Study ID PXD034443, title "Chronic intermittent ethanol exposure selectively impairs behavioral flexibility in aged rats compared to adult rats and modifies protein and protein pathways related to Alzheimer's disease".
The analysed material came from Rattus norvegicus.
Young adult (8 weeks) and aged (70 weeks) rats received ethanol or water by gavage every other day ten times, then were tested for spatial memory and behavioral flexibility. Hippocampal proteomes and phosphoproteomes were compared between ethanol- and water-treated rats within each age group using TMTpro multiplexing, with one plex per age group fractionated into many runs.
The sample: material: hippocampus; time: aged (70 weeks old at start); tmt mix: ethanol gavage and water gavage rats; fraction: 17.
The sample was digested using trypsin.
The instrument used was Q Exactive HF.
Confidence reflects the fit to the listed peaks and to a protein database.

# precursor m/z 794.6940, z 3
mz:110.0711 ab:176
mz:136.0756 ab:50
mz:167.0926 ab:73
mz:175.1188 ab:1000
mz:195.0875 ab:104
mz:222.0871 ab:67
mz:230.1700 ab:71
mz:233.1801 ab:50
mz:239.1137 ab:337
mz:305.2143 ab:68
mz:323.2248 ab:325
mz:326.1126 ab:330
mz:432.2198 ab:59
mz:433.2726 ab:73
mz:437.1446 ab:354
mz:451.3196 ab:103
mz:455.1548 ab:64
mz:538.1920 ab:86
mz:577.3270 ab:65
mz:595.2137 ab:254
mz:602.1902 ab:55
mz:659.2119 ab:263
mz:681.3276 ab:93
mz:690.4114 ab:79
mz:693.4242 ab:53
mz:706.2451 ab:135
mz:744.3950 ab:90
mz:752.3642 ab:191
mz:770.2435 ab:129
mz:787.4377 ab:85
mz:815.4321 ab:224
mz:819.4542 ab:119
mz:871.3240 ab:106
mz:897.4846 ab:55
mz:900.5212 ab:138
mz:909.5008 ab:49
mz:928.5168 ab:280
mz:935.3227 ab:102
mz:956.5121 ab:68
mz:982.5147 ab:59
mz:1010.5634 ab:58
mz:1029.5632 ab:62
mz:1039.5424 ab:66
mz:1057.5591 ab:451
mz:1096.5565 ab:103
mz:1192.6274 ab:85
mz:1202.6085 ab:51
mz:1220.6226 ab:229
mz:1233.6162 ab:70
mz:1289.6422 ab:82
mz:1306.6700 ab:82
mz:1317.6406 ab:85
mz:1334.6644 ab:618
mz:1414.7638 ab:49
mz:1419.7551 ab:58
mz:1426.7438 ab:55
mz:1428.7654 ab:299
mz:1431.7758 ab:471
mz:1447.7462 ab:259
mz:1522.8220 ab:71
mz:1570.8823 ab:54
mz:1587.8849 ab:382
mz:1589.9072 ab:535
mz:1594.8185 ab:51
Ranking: {"(+304.21)-THNSALEYNIFEGM(+15.99)EC(+47.98)R": 0.90}
Elemental formula: C93[13C]7H153N25[15N]2O36S2
Mass error: +0.6 ppm
Matched intensity: 57%
Backbone bonds with an ion: 13 of 16
Protein match: Dihydropyrimidinase-related protein 2 (Dpysl2, P47942)
Protein positions: 424-440
Taxon: Rattus norvegicus
Observed mass: 2381.060 Da
Stretches of unproven order: T1-S4
Assignments: immonium H at 110.0711 | immonium Y at 136.0756 | y(1) at 175.1188 | cleaved tag at 305.2143 | y(2) at 326.1126 | y(3)-H2O at 437.1446 | y(3) at 455.1548 | y(4)-CH4SO at 538.1920 | y(5)-CH4SO at 595.2137 | y(4) at 602.1902 | y(5) at 659.2119 | b(4) at 744.3950 | y(6)-H2O at 770.2435 | a(5) at 787.4377 | b(5) at 815.4321 | y(7)-CH4SO at 871.3240 | a(6) at 900.5212 | b(6) at 928.5168 | y(7) at 935.3227 | a(7) at 1029.5632 | b(7)-H2O at 1039.5424 | b(7) at 1057.5591 | a(8) at 1192.6274 | b(8)-H2O at 1202.6085 | b(8) at 1220.6226 | a(9) at 1306.6700 | b(9)-NH3 at 1317.6406 | b(9) at 1334.6644 | a(10) at 1419.7551 | b(10) at 1447.7462 | b(11) at 1594.8185